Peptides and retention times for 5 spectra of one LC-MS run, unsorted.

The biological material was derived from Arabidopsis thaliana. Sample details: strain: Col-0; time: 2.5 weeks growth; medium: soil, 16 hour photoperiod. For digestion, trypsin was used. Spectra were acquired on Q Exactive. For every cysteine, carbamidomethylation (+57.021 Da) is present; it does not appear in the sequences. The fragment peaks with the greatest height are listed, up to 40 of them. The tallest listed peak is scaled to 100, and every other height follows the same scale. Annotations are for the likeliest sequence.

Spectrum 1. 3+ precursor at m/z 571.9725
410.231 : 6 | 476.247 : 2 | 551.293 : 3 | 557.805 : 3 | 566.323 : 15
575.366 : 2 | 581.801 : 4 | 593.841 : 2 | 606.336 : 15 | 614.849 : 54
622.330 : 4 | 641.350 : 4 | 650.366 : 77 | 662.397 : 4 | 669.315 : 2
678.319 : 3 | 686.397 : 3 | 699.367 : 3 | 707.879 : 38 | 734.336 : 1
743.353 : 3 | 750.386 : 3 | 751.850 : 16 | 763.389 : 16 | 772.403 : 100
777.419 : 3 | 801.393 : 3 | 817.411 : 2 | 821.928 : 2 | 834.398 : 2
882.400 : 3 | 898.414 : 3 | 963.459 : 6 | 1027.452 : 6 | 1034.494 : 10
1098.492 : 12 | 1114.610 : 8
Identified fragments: [(662.397, "y6"), (777.419, "y7 +D"), (566.323, "y10++ +PTR"), (614.849, "y11++ +P"), (650.366, "y12++ +A"), (707.879, "y13++ +D"), (772.403, "y14++ +E"), (821.928, "y15++ +V"), (1114.610, "y10-NH3"), (557.805, "y10-NH3++"), (606.336, "y11-NH3++"), (641.350, "y12-H2O++"), (699.367, "y13-NH3++"), (763.389, "y14-H2O++"), (1034.494, "b10-H2O"), (669.315, "b13-H2O++")]
First choice: AVEDAPPTRDFVGALR (almost certain)
Elution time: 31.5 minutes

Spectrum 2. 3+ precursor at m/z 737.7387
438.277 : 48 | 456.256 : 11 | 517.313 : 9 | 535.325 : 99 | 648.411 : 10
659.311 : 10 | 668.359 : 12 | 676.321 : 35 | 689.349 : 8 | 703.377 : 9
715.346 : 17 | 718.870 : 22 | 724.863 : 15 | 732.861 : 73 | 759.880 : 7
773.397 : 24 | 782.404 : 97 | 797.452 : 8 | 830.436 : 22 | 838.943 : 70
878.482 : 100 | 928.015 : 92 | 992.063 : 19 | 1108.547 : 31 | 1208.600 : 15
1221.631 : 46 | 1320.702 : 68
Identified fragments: [(438.277, "y4"), (535.325, "y5 +P"), (648.411, "y6 +I"), (878.482, "y15++"), (928.015, "y16++ +V"), (992.063, "y17++ +K"), (456.256, "b4"), (676.321, "b11++"), (732.861, "b12++ +L"), (782.404, "b13++ +V"), (838.943, "b14++ +I"), (773.397, "b13-H2O++"), (830.436, "b14-NH3++")]
First choice: NNKVYTRLDSCLVIPPPPK (almost certain)
Elution time: 31.2 minutes

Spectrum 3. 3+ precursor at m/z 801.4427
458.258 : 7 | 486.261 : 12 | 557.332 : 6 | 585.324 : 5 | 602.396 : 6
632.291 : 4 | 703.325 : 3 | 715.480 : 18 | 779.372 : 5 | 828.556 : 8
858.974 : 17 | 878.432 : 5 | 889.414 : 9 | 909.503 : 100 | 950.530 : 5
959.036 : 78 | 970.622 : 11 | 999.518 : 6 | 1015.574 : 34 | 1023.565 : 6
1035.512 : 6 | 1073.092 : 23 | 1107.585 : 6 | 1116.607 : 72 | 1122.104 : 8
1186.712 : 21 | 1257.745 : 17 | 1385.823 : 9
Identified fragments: [(602.396, "y5"), (715.480, "y6 +L"), (828.556, "y7 +I"), (970.622, "y9 +AA"), (1186.712, "y11 +SE"), (1257.745, "y12 +A"), (1385.823, "y13 +K"), (858.974, "y16++ +DTD"), (909.503, "y17++ +T"), (959.036, "y18++ +V"), (1015.574, "y19++ +L"), (1073.092, "y20++ +D"), (1116.607, "y21++ +S"), (486.261, "b5"), (585.324, "b6 +V"), (950.530, "y18-NH3++"), (1107.585, "y21-H2O++"), (779.372, "b16-NH3++"), (557.332, "a6")]
First choice: GLSDLVTDTDKASEAAILEVVKK (almost certain)
Elution time: 40.6 minutes

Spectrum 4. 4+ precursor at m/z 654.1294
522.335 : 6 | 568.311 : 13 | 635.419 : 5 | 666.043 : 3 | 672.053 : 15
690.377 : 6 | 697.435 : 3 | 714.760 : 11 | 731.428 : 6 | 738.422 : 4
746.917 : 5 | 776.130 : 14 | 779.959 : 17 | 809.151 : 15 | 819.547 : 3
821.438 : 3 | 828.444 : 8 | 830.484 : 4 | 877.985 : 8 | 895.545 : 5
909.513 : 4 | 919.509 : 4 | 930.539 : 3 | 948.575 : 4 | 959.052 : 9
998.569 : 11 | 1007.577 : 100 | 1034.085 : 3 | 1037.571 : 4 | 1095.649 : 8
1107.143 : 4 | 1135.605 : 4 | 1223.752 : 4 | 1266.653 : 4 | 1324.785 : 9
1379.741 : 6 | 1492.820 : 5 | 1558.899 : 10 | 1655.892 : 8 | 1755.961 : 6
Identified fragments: [(522.335, "y4"), (635.419, "y5 +I"), (819.547, "y7 +AI"), (948.575, "y8 +E"), (1095.649, "y9 +F"), (1223.752, "y10 +K"), (1324.785, "y11 +T"), (731.428, "y12++ +H"), (1558.899, "y13 +P"), (779.959, "y13++"), (830.484, "y14++ +T"), (930.539, "y16++ +SI"), (959.052, "y17++ +G"), (1007.577, "y18++ +P"), (672.053, "y18+++"), (714.760, "y19+++ +K"), (1107.143, "y20++ +A"), (738.422, "y20+++"), (776.130, "y21+++ +L"), (809.151, "y22+++ +V"), (998.569, "y18-H2O++"), (1037.571, "b11-H2O"), (1135.605, "b12-NH3"), (568.311, "b12-NH3++")]
First choice: GMVLAKPGSITPHTKFEAIIYVLK (almost certain)
Elution time: 35.7 minutes

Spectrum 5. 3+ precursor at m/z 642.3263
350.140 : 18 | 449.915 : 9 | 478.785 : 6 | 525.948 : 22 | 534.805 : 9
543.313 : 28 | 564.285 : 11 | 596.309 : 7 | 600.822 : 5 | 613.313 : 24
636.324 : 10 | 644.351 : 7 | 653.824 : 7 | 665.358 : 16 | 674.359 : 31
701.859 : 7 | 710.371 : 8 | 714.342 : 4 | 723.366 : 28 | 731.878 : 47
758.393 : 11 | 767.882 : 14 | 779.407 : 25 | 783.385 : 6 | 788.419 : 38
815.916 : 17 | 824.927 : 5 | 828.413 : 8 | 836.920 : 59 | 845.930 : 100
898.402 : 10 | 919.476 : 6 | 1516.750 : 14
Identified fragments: [(478.785, "y7++"), (543.313, "y8++ +E"), (600.822, "y9++ +D"), (674.359, "y10++ +F"), (731.878, "y11++ +D"), (788.419, "y12++ +I"), (525.948, "y12+++"), (845.930, "y13++ +D"), (919.476, "y14++ +F"), (613.313, "y14+++"), (350.140, "b3 +SFD"), (534.805, "y8-NH3++"), (665.358, "y10-H2O++"), (723.366, "y11-NH3++"), (779.407, "y12-H2O++"), (836.920, "y13-H2O++"), (636.324, "prec-H2O+++")]
First choice: SFDIDFDERLENIRR (almost certain)
Elution time: 34.5 minutes